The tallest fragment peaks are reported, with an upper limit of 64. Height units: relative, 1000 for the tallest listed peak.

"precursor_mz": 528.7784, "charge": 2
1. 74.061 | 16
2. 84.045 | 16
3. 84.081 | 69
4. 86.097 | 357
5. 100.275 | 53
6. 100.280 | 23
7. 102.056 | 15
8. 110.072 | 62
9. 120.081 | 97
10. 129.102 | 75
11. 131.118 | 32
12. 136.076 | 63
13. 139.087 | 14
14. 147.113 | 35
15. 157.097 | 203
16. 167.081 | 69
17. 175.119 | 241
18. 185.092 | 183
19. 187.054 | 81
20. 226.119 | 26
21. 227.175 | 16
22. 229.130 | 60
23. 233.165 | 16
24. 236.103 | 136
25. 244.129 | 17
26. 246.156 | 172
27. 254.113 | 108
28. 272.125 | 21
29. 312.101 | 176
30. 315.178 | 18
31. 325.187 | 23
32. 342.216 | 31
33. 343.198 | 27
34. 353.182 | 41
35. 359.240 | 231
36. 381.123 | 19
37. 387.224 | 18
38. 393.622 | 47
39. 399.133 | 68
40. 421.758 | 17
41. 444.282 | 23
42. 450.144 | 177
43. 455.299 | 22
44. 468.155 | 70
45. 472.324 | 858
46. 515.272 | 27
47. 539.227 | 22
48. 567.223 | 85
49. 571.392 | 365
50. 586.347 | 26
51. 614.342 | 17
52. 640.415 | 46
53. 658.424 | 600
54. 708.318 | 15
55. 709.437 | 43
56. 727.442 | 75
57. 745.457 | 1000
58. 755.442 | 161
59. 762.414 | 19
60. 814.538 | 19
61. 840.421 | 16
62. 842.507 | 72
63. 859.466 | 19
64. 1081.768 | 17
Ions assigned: 745.457: y7 | 472.324: y4 | 658.424: y6 | 571.392: y5 | 86.097: imm. L/I | 175.119: y1 | 359.240: y3 | 157.097: int(PS-CO) | 185.092: int(PS) | 312.101: b3 | 246.156: y2 | 254.113: int(PSS-H2O) | 567.223: b6-H2O | 187.054: a2 | 727.442: y7-H2O | 842.507: y8 | 468.155: b5-H2O | 167.081: int(PS-H2O) | 399.133: b4 | 229.130: y2-NH3 | 640.415: y6-H2O | 342.216: y3-NH3 | 455.299: y4-NH3 | 272.125: int(PSS) | 381.123: b4-H2O | 387.224: int(SSVL) | 421.758: y8²⁺ | 227.175: int(LL)
Leading candidate: C[+39.9949]APSSVLLAR
P(correct): 0.75
Competing matches: none close

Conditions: The sample was obtained from Schistosoma mansoni. Conditions of this sample: material: esophageal fragment; time: adult, 45 days after mouse infection. Digestion enzyme: trypsin.